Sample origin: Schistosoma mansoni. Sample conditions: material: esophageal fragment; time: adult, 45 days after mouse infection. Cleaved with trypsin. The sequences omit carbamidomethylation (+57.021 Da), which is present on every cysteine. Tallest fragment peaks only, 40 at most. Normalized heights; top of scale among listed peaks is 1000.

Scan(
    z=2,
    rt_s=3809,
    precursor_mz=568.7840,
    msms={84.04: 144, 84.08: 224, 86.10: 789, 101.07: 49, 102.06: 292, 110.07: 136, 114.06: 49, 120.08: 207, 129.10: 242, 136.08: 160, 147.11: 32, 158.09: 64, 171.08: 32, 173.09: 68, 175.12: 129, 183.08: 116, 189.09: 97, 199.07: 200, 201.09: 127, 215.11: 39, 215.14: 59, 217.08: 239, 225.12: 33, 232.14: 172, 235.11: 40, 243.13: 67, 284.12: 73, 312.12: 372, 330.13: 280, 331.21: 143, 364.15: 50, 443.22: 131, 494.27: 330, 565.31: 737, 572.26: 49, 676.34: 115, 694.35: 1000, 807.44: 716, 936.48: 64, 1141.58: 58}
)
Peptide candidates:
1. [+42.0106]-ASELEAYVGR [very strong, 99%]
PTMs: acetylation on the N-terminus
Theoretical neutral mass: 1135.5510 Da
Matched intensity: 87%
Bonds covered: 9 of 9
Protein match: U6 snRNA-associated Sm-like protein LSm8 (LSM8, A0A3Q0KTE3)
Residues: 2-11
Organism: Schistosoma mansoni
Precursor neutral mass: 1135.553 Da
Ions assigned: 694.35 is y6, 86.10 is immonium L/I, 565.31 is y5, 807.44 is y7, 312.12 is b3-H2O, 494.27 is y4, 102.06 is immonium E, 330.13 is b3, 217.08 is internal SE, 199.07 is internal SE-H2O, 232.14 is y2, 136.08 is immonium Y, 84.04 is immonium E-H2O, 331.21 is y3, 443.22 is b4, 175.12 is y1, 201.09 is b2, 183.08 is b2-H2O, 676.34 is y6-H2O, 189.09 is internal SE-CO, 173.09 is a2, 243.13 is internal EL, 936.48 is y8, 158.09 is y1-NH3, 215.14 is internal EL-CO, 364.15 is internal EAY, 572.26 is b5, 114.06 is b1, 235.11 is internal AY, 215.11 is y2-NH3, 225.12 is internal EL-H2O